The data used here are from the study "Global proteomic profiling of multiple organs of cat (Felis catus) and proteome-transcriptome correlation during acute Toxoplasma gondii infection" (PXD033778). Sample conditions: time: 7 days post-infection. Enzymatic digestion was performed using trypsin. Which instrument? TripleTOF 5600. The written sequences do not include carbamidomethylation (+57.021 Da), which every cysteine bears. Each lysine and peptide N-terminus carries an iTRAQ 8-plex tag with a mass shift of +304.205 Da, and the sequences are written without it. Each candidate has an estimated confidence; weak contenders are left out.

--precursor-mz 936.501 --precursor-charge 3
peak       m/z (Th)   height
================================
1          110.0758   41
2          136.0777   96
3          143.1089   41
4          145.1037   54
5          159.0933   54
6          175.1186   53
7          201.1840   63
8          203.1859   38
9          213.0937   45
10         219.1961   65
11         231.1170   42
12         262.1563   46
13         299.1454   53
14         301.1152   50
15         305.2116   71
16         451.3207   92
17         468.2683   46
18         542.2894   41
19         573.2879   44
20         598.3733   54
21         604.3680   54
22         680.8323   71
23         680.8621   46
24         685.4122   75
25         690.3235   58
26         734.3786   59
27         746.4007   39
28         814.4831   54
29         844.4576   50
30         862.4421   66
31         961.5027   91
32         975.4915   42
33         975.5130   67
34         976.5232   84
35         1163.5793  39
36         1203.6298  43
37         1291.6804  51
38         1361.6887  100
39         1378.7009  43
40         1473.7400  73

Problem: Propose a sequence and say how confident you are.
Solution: YHEQLSTQSLIELFESFK - firm, 99%

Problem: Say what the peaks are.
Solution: 1361.6887 (b9-NH3) | 136.0777 (immonium Y) | 451.3207 (y1) | 685.4122 (y3) | 1473.7400 (b10-H2O) | 305.2116 (intact tag) | 680.8323 (b9-H2O++) | 975.5130 (b5) | 862.4421 (b4) | 734.3786 (b3) | 1291.6804 (b8) | 468.2683 (b1) | 573.2879 (b7-H2O++) | 1378.7009 (b9) | 746.4007 (b10++) | 1163.5793 (b7)

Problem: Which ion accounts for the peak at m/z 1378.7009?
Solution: Peak m/z 1378.7009 -> b9: the first 9 residues (YHEQLSTQS), charge 1+.

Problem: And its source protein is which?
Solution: Clathrin heavy chain (CLTC, A0ABI7Z5T9), residues 689 to 706.

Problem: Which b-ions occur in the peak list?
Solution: b1, b3, b4, b5, b7, b8, b9 and b10.

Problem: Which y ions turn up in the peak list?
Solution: y1 and y3.